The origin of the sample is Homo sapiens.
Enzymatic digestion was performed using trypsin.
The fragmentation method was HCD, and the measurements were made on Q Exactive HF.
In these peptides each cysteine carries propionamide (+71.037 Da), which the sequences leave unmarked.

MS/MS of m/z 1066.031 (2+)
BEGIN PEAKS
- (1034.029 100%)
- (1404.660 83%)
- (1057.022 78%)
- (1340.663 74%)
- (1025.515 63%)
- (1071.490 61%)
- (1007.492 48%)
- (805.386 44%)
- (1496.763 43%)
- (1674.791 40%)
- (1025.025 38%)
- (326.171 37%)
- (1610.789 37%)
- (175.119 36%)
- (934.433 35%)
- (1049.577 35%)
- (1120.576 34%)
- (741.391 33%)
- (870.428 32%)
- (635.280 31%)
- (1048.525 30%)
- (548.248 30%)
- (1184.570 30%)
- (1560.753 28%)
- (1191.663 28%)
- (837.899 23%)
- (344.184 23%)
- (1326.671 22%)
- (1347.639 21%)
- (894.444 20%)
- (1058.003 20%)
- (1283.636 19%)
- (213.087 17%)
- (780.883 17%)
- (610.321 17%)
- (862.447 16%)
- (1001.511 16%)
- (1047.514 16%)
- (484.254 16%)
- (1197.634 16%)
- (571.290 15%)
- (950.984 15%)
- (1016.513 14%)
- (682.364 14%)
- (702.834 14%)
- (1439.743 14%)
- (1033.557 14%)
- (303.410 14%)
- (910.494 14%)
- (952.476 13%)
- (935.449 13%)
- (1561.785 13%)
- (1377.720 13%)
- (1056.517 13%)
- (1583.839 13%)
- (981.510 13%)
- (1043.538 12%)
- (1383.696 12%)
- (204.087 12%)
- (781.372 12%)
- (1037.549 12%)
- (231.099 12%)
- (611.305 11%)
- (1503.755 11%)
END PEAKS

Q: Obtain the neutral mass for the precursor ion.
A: From (m/z − 1.00728) × 2 we get 2130.047 Da.

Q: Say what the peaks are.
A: y1 (175.119), y4 (548.248), y5 (635.280), y7 (805.386), y8 (934.433), y9 (1071.490), y10 (1184.570), y11 (1347.639), y12 (1404.660), y12^2 (702.834), y14 (1560.753), y14^2 (780.883), y15 (1674.791), y15^2 (837.899), y16^2 (894.444), y17^2 (950.984), y18^2 (1001.511), b2 (231.099), b3 (344.184), b11 (1197.634), b12 (1326.671), b13 (1383.696), b14 (1496.763), y4-64 (484.254), y7-64 (741.391), y8-64 (870.428), y9-64 (1007.492), y10-64 (1120.576), y11-64 (1283.636), y12-64 (1340.663), y15-64 (1610.789), y16-64^2 (862.447), b2-18 (213.087), b3-18 (326.171), b6-18 (610.321), b6-17 (611.305), b10-17 (1043.538), prec-64^2 (1034.029), prec-18^2 (1057.022)

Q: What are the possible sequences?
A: ETLLNGVGYLHEGLSPM(ox)ER, very strong, 99%

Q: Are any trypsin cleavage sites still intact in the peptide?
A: No, none.